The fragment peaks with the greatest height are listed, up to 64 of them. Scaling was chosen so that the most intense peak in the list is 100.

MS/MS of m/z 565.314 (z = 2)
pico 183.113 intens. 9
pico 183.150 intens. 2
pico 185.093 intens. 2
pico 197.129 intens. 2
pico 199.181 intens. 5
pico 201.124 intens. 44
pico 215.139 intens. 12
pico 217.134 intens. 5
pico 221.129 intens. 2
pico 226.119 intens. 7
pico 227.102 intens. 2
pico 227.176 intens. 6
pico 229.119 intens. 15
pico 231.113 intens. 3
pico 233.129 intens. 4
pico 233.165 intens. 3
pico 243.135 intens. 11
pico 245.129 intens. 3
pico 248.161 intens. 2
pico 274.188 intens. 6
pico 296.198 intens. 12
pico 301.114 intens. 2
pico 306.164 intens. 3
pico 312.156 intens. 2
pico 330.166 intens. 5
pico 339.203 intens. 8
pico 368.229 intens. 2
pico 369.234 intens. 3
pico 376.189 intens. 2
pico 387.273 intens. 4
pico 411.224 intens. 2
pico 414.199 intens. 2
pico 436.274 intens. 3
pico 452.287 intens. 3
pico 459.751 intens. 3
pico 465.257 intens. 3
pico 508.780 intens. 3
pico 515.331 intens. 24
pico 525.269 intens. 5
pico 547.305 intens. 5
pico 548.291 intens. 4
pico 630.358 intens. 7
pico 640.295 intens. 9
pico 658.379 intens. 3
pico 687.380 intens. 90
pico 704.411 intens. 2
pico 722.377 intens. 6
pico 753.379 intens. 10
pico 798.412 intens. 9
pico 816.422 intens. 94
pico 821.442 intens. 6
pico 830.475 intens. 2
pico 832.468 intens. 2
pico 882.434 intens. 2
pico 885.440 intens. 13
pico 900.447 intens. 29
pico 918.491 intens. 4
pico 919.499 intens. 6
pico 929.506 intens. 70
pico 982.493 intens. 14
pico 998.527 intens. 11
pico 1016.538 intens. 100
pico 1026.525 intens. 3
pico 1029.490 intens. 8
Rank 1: ISLEGDQLVR
Confidence: firm, 99%
Runners-up: -
Modified residues: none; Monoisotopic mass: 1128.6139 Da; Share of listed intensity explained: 69%; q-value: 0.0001; Observed mass: 1128.613 Da; Residues whose order the peaks leave open: V9-R10
Ion assignments:
| m/z | ion |
|---|---|
| 1016.538 | y9 |
| 816.422 | y7 |
| 687.380 | y6 |
| 929.506 | y8 |
| 201.124 | b2 |
| 515.331 | y4 |
| 215.139 | internal LE-CO |
| 296.198 | b3-H2O |
| 998.527 | y9-H2O |
| 243.135 | internal LE |
| 798.412 | y7-H2O |
| 183.113 | b2-H2O |
| 630.358 | y5 |
| 274.188 | y2 |
| 330.166 | internal SLE |
| 387.273 | y3 |
| 465.257 | y8^2 |
| 301.114 | internal GDQ |
| 312.156 | internal SLE-H2O |
| 414.199 | internal GDQL |

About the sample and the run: Taxon: Saccharomyces cerevisiae. Experimental condition: material: affinity pull-down eluate. For digestion, trypsin was used. Instrument: Orbitrap Fusion Lumos. The software merged each recognised isotope cluster into one peak at charge 1.